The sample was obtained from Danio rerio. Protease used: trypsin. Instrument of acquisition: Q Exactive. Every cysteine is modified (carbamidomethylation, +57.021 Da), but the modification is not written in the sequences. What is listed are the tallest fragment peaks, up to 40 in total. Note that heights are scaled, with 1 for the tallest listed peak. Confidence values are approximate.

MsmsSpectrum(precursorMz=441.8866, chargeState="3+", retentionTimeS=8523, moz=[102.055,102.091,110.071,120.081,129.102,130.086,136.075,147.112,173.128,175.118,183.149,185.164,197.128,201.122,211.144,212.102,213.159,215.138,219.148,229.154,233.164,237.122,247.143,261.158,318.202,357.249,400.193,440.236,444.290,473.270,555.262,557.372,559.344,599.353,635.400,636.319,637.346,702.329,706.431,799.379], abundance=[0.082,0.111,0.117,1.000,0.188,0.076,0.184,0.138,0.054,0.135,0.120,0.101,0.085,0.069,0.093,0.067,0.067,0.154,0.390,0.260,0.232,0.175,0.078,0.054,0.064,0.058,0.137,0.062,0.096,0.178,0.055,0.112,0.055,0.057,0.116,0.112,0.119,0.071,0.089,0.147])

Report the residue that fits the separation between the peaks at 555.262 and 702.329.
The separation is 147.067, consistent with phenylalanine (F) at residue mass 147.068.

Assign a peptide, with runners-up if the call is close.
FITYPFDQHR (almost certain)

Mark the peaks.
175.118 → y1
440.236 → y3
555.262 → y4
702.329 → y5
799.379 → y6
400.193 → y6^2
261.158 → b2
233.164 → a2
110.071 → imm H
120.081 → imm F
136.075 → imm Y

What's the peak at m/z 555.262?
The m/z 555.262 peak is y4, meaning the last 4 residues (DQHR), charge 1+.

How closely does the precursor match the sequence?
The mass error is -2.1 ppm, as the calculated m/z is 441.8875.

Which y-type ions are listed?
y1, y3, y4, y5 and y6.

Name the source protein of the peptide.
RNA polymerase II-associated factor 1 homolog (paf1, Q4U0S5), residues 48 to 57.